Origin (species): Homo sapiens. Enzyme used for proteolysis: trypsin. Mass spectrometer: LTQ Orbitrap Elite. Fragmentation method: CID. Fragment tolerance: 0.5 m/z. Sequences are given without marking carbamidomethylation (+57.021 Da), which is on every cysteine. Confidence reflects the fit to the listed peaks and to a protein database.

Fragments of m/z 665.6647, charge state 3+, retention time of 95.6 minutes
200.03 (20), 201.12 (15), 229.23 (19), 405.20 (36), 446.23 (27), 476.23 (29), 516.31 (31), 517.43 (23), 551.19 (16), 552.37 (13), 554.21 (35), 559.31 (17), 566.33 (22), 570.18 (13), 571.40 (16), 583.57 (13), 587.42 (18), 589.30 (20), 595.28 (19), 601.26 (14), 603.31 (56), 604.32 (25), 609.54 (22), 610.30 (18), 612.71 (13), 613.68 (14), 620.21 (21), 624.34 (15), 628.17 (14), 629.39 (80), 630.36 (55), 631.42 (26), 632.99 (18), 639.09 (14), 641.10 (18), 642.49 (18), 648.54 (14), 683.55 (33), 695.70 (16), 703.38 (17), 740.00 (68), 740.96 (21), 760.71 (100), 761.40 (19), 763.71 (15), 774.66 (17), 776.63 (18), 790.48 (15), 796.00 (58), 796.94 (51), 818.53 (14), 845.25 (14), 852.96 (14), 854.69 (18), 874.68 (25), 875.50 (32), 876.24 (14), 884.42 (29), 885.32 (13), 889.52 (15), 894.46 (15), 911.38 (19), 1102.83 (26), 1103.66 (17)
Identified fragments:
- y3, 405.20
- y4, 476.23
- y5, 589.30
- y6, 703.38
- y7, 790.48
- y8, 889.52
- y10^2, 551.19
- y14^2, 818.53
- y15^2, 884.42
- b2, 229.23
- b7, 894.46
- b9^2, 554.21
- b13^2, 760.71
- b14^2, 796.00
- y5-18, 571.40
- b5 or b10^2, 603.31
Putative peptide: DLMENYQIVVSNLATER - 99%
Modified residues: none | Precursor mass error: -2.8 ppm | Explained intensity: 31% | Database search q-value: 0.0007 | From protein: Unconventional myosin-IXb (MYO9B, Q13459) | Location: 1564-1580 | Residues whose order the peaks leave open: D1-L2, E4-Q7, I8-V9, T15-R17